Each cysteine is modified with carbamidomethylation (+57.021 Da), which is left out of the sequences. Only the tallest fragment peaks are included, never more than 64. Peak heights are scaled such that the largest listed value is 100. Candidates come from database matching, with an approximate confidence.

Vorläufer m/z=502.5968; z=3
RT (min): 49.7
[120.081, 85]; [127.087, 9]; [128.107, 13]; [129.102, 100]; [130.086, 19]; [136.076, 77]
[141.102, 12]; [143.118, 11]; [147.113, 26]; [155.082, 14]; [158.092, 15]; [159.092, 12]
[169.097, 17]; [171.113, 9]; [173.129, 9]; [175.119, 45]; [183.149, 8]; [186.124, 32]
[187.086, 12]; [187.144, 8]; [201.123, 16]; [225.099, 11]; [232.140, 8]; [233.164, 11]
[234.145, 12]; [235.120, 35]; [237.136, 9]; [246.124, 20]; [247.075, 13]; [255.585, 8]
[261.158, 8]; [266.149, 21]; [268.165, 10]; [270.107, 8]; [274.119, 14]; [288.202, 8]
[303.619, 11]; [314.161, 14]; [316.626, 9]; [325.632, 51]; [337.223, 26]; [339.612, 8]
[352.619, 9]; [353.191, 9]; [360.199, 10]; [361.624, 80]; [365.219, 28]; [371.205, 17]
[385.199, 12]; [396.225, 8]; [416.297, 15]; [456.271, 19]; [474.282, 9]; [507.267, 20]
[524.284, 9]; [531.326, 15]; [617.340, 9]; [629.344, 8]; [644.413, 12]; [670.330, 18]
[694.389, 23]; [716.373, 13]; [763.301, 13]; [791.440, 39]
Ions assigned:
| m/z | ion |
|---|---|
| 120.081 | imm. F |
| 129.102 | y1-H2O |
| 130.086 | y1-NH3 |
| 147.113 | y1 |
| 234.145 | y2 |
| 353.191 | y3-H2O |
| 371.205 | y3 |
| 617.340 | y5 |
Interpretation: KFDIANEAFVHSK (90%)
Modifications: none
Elemental formula: C69H104N18O20
Measured neutral mass: 1504.769 Da

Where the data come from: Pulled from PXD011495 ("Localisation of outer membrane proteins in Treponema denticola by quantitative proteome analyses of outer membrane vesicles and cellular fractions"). The analysed material came from Treponema denticola ATCC 35405. Experimental condition: strain: ATCC 35405. The digestion used trypsin. Note that the instrument was Q Exactive.